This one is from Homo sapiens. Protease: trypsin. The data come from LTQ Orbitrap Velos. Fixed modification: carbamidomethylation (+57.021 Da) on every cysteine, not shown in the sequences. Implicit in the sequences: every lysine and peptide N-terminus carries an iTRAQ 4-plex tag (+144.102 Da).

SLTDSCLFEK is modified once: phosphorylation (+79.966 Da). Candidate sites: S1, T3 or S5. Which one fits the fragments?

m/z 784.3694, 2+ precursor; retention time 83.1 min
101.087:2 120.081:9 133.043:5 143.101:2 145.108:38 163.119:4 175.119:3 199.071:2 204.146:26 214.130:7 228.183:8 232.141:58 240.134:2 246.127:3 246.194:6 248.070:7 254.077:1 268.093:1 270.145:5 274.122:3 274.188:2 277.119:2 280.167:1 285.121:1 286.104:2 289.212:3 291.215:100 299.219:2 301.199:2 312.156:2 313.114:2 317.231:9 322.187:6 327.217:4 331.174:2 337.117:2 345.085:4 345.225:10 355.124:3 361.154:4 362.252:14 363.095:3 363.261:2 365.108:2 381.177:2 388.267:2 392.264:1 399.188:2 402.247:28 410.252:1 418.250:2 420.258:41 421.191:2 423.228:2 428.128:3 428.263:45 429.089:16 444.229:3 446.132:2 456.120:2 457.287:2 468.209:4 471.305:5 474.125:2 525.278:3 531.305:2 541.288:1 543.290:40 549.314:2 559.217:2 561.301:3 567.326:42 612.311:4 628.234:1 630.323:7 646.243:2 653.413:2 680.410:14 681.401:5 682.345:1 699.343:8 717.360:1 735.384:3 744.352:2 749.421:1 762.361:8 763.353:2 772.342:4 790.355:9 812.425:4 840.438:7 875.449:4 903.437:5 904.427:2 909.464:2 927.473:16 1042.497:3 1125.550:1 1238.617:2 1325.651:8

Position of the modification: T3. Written out: SLT[Phospho]DSCLFEK. Placement on T3 fits b1 at 232.141 and b2 at 345.225; placement on S1 does not. Supporting ion data: y6 at 927.473 and y7 at 1042.497. Fit: T3, not S5.

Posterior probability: 99%
What each peak is: 120.081 imm F | 133.043 imm C(cam) | 145.108 intact tag | 204.146 a1 | 232.141 b1 | 246.127 internal-CL-CO | 248.070 internal-SC | 274.122 internal-CL | 274.188 y1-NH3 | 277.119 internal-FE | 291.215 y1 | 317.231 a2 | 327.217 b2-H2O | 345.085 internal-DSC-H2O | 345.225 b2 | 361.154 internal-SCL | 363.095 internal-DSC | 402.247 y2-H2O | 420.258 y2 | 421.191 internal-CLF | 428.263 b3-H3PO4 | 543.290 b4-H3PO4 | 549.314 y3-H2O | 567.326 y3 | 630.323 b5-H3PO4 | 680.410 y4 | 735.384 precursor-H3PO4(2+) | 790.355 b6-H3PO4 | 840.438 y5 | 903.437 b7-H3PO4 | 909.464 y6-H2O | 927.473 y6 | 1042.497 y7 | 1238.617 y9-H3PO4